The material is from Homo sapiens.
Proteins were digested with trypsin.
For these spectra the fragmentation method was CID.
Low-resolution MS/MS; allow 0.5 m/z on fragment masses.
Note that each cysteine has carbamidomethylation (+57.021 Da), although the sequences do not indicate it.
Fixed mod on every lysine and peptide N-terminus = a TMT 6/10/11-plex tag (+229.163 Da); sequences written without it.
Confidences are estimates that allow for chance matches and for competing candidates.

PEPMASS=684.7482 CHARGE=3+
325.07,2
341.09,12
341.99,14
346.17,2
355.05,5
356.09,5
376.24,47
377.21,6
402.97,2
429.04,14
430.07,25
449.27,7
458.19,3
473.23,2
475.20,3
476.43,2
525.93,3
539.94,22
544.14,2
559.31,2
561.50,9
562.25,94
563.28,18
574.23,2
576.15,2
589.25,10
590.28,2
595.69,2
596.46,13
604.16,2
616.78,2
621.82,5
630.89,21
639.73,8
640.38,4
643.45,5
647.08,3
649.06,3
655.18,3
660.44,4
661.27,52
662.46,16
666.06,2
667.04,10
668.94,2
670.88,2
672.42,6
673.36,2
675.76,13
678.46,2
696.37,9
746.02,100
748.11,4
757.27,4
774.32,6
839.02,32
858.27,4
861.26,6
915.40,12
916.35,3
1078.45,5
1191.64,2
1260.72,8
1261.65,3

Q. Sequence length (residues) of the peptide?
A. 14 residues long.

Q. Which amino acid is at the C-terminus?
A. K = lysine.

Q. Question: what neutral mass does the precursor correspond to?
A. Subtract 1.00728 from the m/z and multiply the result by 3: 2051.223 Da.

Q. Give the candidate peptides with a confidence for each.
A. VLFPATGYLSIVWK [99%]

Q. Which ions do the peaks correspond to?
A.
376.24	y1
377.21	y1 isotope
458.19	b7++
539.94	b8++
544.14	y2-H2O
562.25	y2
563.28	y2 isotope
589.25	b3
590.28	b3 isotope
596.46	b9++
630.89	b10-H2O++
661.27	y3
662.46	y3 isotope
696.37	b11++
746.02	b12++
774.32	y4
839.02	b13++
915.40	b7
916.35	b7 isotope
1078.45	b8
1191.64	b9

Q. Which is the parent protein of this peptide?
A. Fatty acid synthase (FASN, P49327), residues 884 to 897.

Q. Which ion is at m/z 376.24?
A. m/z 376.24 is identified as y1, representing the last residue (K), charge 1+.

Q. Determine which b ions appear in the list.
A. b3, b7, b8, b9, b11, b12 and b13.

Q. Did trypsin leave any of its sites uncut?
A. Count: 0.